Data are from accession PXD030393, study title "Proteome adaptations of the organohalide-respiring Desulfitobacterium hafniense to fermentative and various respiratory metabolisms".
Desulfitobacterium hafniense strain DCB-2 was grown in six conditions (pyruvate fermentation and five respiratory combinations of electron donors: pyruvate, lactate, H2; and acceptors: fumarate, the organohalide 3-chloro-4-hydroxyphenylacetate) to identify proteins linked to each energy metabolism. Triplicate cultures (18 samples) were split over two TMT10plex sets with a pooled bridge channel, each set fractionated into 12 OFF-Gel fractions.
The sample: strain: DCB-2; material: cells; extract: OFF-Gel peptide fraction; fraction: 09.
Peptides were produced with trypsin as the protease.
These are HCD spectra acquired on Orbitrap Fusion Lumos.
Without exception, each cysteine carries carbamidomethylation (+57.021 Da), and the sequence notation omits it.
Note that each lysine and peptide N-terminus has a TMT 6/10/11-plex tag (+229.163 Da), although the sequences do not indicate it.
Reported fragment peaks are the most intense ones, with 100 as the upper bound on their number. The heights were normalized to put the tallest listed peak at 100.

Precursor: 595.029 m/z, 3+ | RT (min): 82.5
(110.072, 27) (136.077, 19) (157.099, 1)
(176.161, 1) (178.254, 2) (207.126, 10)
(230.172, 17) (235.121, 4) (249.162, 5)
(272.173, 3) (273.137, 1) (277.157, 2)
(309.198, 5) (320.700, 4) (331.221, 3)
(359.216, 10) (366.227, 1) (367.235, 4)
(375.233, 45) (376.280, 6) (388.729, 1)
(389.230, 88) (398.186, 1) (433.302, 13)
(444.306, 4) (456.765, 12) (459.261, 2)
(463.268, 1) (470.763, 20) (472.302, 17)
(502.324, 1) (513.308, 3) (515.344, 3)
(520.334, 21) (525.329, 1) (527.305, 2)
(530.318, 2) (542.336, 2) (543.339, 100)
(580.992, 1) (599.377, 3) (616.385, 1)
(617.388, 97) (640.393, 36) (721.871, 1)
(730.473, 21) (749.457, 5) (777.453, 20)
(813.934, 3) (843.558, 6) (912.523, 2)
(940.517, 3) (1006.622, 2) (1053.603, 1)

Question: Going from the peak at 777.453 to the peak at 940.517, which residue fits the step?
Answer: They sit 163.064 apart, and that matches tyrosine (Y) (residue mass 163.063).

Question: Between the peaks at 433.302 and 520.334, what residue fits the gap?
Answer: Subtraction gives 87.032, which matches the residue mass of serine (S) (87.032).

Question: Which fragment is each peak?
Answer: y1 +K 376.280, y2 +G 433.302, y3 +S 520.334, y4 +P 617.388, y4(2+) 309.198, y5 +L 730.473, y6 +I 843.558, y7 +Y 1006.622, b1 +E 359.216, b2 +I 472.302, b3 +A 543.339, b4 +P 640.393, b5 +H 777.453, b5(2+) 389.230, b6 +Y 940.517, b6(2+) 470.763, b7 +I 1053.603, b7(2+) 527.305, y3-18 502.324, y4-18 599.377, b3-18 525.329, a1 331.221, a2 444.306, a3 515.344, a5 749.457, a6 912.523, internal PH-28 207.126, internal PH 235.121, internal YI-28 249.162, internal YI 277.157, internal PHY 398.186, imm H 110.072, imm Y 136.077, whole tag 230.172

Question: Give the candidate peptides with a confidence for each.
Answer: EIAPHYILPSGK (confidence 99%)

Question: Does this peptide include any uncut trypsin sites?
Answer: No missed sites.